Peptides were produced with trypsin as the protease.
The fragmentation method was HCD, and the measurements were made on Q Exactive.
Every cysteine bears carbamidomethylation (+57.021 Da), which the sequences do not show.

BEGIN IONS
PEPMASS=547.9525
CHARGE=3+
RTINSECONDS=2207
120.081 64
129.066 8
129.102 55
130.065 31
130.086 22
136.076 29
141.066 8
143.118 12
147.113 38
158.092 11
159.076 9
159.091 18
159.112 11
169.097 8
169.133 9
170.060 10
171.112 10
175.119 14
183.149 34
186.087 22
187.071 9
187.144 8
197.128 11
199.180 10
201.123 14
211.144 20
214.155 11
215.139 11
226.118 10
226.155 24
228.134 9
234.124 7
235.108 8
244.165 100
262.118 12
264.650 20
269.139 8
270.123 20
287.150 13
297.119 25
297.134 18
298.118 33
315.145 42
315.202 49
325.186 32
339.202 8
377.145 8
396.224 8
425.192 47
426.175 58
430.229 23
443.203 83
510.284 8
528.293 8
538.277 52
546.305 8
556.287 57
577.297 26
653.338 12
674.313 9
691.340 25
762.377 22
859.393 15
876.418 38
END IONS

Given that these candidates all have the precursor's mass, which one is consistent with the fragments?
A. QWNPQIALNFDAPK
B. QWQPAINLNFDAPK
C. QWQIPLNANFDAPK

C, peptide QWQIPLNANFDAPK. The matched b and y ions number 7 for A, 8 for B and 12 for C.

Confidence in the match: secure, 99%
Annotated peaks:
244.165	y2
443.203	b3
120.081	Imm-F
426.175	b3-17
556.287	b4
129.102	y1-18
538.277	b4-18
315.202	y3
425.192	b3-18
315.145	b2
876.418	y8
147.113	y1
183.149	internal-IP-28
298.118	b2-17
325.186	internal-PLN
577.297	y5
691.340	y6
226.155	y2-18
430.229	y4
186.087	internal-NA
762.377	y7
130.086	y1-17
211.144	internal-IP
159.091	Imm-W
297.134	b2-18
859.393	y8-17
287.150	a2
653.338	b5
262.118	internal-NF
158.092	internal-NA-28
674.313	y6-17
228.134	internal-LN
187.071	internal-DA
159.076	internal-DA-28
396.224	internal-PLNA
377.145	internal-NFD
528.293	a4
339.202	internal-QIP
169.097	internal-AP
234.124	internal-NF-28